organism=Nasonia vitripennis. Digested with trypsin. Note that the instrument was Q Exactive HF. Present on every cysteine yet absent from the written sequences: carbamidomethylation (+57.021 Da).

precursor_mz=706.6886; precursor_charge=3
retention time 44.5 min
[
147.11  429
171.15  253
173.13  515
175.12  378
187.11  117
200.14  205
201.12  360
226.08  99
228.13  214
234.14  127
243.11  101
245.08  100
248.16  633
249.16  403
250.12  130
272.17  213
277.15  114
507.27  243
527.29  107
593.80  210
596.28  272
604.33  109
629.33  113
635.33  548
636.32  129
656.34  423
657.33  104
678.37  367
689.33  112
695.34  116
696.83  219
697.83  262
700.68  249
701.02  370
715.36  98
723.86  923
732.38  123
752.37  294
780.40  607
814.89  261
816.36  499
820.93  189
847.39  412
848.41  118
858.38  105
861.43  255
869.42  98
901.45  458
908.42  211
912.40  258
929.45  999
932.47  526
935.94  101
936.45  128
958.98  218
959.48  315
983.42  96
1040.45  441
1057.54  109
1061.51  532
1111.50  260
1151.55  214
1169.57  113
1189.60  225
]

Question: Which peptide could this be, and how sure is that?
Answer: RQEIECLKEAEQNLETK (0.99)

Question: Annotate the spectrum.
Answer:
147.11  y1+
248.16  y2+
527.29  b4+
593.80  b9++
604.33  y5+
629.33  b10++
656.34  b5+
700.68  p-H2O+++
701.02  p-NH3+++
715.36  y6-NH3+
732.38  y6+
814.89  b13++
816.36  b6+
861.43  y7+
901.45  a7+
929.45  b7+
932.47  y8+
935.94  b15++
1057.54  b8+
1061.51  y9+
1169.57  b9-NH3+
1189.60  y10+
Probable second peptide in the scan: VSLAGACGVGGYGSR/2 at m/z 705.84, with y1+ 175.12, b2+ 187.11, y6+ 596.28, y7+ 695.34, y9+ 912.40, y11+ 1040.45, y12+ 1111.50